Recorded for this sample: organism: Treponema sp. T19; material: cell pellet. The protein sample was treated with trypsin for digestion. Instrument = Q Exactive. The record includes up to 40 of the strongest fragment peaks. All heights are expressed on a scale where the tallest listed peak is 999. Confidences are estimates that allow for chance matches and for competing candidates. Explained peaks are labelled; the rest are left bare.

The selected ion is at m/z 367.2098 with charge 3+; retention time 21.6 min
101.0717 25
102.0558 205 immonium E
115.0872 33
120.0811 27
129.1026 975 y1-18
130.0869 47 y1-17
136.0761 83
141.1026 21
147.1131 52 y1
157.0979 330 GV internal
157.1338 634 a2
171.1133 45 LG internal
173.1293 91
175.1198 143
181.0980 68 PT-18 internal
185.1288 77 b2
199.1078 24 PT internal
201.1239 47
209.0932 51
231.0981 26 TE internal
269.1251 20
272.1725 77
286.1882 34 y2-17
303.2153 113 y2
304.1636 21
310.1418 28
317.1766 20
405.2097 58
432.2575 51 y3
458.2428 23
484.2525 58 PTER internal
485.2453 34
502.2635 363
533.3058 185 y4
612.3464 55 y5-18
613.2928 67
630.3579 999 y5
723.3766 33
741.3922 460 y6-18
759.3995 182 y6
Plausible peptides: {"ALGVEPTERK": 0.99}
Elemental formula: C47H82N14O16
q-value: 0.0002
Order taken from the database: A1-L2, G3-V4